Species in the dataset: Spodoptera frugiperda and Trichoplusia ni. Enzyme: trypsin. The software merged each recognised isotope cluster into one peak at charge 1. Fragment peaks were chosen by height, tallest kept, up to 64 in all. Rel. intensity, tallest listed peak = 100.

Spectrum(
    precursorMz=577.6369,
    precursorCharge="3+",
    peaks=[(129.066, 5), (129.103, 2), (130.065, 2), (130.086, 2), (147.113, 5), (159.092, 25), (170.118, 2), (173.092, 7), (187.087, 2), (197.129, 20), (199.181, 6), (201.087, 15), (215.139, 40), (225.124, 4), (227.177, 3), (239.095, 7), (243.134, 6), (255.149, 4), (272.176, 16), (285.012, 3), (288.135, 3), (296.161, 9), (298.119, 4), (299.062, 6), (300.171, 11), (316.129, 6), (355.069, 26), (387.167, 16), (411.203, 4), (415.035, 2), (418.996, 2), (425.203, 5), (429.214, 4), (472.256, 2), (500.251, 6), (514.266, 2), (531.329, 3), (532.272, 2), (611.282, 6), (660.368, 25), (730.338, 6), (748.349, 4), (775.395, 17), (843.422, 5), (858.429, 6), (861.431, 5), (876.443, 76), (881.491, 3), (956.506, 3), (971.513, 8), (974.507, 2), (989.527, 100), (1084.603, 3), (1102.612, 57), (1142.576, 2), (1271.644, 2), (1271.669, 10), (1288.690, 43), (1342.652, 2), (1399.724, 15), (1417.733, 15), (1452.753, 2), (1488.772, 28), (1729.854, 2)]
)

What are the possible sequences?
EIAEWLLTDERLDK [very strong, 99%]

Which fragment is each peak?
129.103 = y1-H2O, 130.086 = y1-NH3, 147.113 = y1, 159.092 = immonium W, 173.092 = AE-CO internal, 199.181 = LL-CO internal, 201.087 = AE internal, 215.139 = a2, 225.124 = b2-H2O, 227.177 = LL internal, 243.134 = b2, 272.176 = WL-CO internal, 288.135 = EW-CO internal, 296.161 = b3-H2O, 298.119 = EW-H2O internal, 300.171 = WL internal, 316.129 = EW internal, 387.167 = AEW internal, 411.203 = EWL-H2O internal, 425.203 = b4-H2O, 429.214 = EWL internal, 500.251 = IAEW internal, 514.266 = DERL internal, 531.329 = y4, 611.282 = b5-H2O, 660.368 = y5, 775.395 = y6, 858.429 = y7-H2O, 876.443 = y7, 956.506 = b8, 971.513 = y8-H2O, 989.527 = y8, 1084.603 = y9-H2O, 1102.612 = y9, 1271.669 = y10-NH3, 1288.690 = y10, 1399.724 = y11-H2O, 1417.733 = y11, 1488.772 = y12